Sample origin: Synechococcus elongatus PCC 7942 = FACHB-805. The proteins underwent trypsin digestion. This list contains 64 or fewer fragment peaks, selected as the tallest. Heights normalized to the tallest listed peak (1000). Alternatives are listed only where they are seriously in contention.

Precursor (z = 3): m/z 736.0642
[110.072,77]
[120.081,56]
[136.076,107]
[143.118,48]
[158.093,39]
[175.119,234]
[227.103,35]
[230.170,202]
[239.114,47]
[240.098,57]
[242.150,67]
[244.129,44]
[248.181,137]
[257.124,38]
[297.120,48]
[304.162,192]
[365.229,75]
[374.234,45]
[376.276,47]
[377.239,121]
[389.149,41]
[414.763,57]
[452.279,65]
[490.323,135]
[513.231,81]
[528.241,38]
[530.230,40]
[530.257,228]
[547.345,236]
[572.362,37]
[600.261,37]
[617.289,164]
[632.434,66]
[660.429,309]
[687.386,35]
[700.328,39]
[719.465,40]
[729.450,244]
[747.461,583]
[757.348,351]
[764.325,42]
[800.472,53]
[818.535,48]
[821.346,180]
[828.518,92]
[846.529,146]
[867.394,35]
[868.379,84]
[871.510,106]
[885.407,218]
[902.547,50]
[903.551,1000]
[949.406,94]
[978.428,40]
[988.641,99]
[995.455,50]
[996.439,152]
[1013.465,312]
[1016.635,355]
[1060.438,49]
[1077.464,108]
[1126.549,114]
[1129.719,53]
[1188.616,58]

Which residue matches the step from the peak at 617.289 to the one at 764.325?
The separation is 147.036, consistent with methionine (M) with oxidation at residue mass 147.035.

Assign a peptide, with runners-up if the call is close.
[+229.1629]-FLGLSVGLIQQGM[+15.9949]SPEER
Confidence: high

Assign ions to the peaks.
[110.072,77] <unassigned>
[120.081,56] <immonium F>
[136.076,107] <unassigned>
[143.118,48] <unassigned>
[158.093,39] <y1-NH3>
[175.119,234] <y1>
[227.103,35] <int. PE>
[230.170,202] <cleaved tag>
[239.114,47] <unassigned>
[240.098,57] <unassigned>
[242.150,67] <int. IQ>
[244.129,44] <int. SVG>
[248.181,137] <unassigned>
[257.124,38] <int. QQ>
[297.120,48] <unassigned>
[304.162,192] <y2>
[365.229,75] <unassigned>
[374.234,45] <unassigned>
[376.276,47] <unassigned>
[377.239,121] <b1>
[389.149,41] <int. GM[+15.9949]SP>
[414.763,57] <unassigned>
[452.279,65] <unassigned>
[490.323,135] <b2>
[513.231,81] <y4-NH3>
[528.241,38] <unassigned>
[530.230,40] <y9-H2O++>
[530.257,228] <y4>
[547.345,236] <b3>
[572.362,37] <unassigned>
[600.261,37] <y5-NH3>
[617.289,164] <y5>
[632.434,66] <a4>
[660.429,309] <b4>
[687.386,35] <unassigned>
[700.328,39] <y6-CH4SO>
[719.465,40] <a5>
[729.450,244] <b5-H2O>
[747.461,583] <b5>
[757.348,351] <y7-CH4SO>
[764.325,42] <y6>
[800.472,53] <unassigned>
[818.535,48] <a6>
[821.346,180] <y7>
[828.518,92] <b6-H2O>
[846.529,146] <b6>
[867.394,35] <unassigned>
[868.379,84] <unassigned>
[871.510,106] <unassigned>
[885.407,218] <y8-CH4SO>
[902.547,50] <unassigned>
[903.551,1000] <b7>
[949.406,94] <y8>
[978.428,40] <unassigned>
[988.641,99] <a8>
[995.455,50] <unassigned>
[996.439,152] <unassigned>
[1013.465,312] <y9-CH4SO>
[1016.635,355] <b8>
[1060.438,49] <y9-NH3>
[1077.464,108] <y9>
[1126.549,114] <y10-CH4SO>
[1129.719,53] <b9>
[1188.616,58] <unassigned>

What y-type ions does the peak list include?
y1, y2, y4, y5, y6, y7, y8 and y9.

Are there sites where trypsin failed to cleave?
Zero.

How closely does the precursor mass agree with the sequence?
Calculation gives m/z 736.0628, hence an error of +1.9 ppm.

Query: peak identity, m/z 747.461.
m/z 747.461 corresponds to b5, i.e. the first 5 residues (FLGLS), charge 1+.